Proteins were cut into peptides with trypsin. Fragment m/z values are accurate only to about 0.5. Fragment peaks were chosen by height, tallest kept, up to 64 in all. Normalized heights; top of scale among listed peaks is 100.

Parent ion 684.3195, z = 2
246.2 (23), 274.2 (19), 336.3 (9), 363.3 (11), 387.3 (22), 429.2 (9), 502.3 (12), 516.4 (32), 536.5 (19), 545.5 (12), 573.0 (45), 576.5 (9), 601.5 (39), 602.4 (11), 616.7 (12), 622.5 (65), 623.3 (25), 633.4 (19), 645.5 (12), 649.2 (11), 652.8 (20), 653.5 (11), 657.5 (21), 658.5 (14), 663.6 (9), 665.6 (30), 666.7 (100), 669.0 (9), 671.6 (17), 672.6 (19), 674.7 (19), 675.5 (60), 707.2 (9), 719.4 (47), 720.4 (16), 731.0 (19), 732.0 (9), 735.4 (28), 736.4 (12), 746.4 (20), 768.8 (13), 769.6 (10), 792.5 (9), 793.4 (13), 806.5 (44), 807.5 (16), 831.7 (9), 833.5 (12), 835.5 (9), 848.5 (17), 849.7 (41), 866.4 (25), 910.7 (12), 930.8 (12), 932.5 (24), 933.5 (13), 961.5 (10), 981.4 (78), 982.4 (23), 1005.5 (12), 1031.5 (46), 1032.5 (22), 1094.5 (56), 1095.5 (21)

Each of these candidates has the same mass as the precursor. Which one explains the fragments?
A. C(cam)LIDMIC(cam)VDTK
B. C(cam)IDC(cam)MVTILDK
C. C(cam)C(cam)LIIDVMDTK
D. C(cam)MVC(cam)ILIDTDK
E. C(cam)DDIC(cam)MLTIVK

Answer: A
Number of matched b and y ions: 12 for A, 2 for B, 2 for C, 2 for D and 2 for E.

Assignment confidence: 99%
Interpreted peaks: 981.4 y(8) | 622.5 y(5) | 675.5 prec-H2O^2 | 1094.5 y(9) | 735.4 y(6) | 623.3 y(5) 13C | 866.4 y(7) | 982.4 y(8) 13C | 246.2 a(2) | 387.3 b(3) | 1095.5 y(9) 13C | 746.4 b(6) | 274.2 b(2) | 633.4 b(5) | 848.5 y(7)-H2O | 1005.5 b(8) | 502.3 b(4) | 736.4 y(6) 13C | 363.3 y(3)